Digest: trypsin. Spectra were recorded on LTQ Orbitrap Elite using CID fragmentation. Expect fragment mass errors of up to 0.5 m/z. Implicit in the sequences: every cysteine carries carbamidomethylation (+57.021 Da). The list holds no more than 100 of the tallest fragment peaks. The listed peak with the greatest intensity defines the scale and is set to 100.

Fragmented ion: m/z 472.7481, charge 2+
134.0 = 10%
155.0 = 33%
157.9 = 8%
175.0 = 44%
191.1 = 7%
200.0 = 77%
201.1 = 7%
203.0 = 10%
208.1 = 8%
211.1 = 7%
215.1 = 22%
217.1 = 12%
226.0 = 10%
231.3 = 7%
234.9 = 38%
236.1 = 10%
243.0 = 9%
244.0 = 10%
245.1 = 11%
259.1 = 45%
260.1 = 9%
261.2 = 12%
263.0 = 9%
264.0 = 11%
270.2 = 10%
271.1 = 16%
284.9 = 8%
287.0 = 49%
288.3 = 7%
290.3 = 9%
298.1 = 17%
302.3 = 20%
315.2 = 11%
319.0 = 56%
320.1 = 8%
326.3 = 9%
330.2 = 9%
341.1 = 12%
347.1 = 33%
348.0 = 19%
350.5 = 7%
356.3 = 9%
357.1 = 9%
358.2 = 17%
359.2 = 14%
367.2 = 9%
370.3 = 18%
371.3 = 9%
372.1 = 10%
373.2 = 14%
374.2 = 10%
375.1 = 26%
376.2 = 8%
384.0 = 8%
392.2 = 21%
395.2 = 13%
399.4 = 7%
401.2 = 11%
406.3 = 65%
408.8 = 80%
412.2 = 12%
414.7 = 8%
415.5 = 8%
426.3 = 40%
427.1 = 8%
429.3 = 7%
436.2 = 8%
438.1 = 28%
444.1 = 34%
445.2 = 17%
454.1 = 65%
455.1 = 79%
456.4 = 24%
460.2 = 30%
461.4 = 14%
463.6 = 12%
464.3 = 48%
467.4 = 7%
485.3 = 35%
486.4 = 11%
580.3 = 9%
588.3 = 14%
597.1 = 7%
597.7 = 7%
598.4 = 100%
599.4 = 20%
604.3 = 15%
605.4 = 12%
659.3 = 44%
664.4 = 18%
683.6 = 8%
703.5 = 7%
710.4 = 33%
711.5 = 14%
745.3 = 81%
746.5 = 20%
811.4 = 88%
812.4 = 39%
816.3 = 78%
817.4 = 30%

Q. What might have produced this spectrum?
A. GAAFLHLTD [0.99]

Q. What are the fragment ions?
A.
134.0	y1 +D
234.9	y2 +T
485.3	y4 +HL
243.0	y4++
598.4	y5 +L
745.3	y6 +F
816.3	y7 +A
408.8	y7++
444.1	y8++ +A
200.0	b3 +GAA
347.1	b4 +F
460.2	b5 +L
597.1	b6 +H
710.4	b7 +L
811.4	b8 +T
406.3	b8++
463.6	precursor-H2O++
486.4	y4 isotope
599.4	y5 isotope
711.5	b7 isotope
812.4	b8 isotope
817.4	y7 isotope

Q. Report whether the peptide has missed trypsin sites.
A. Zero.

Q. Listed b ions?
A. b3, b4, b5, b6, b7 and b8.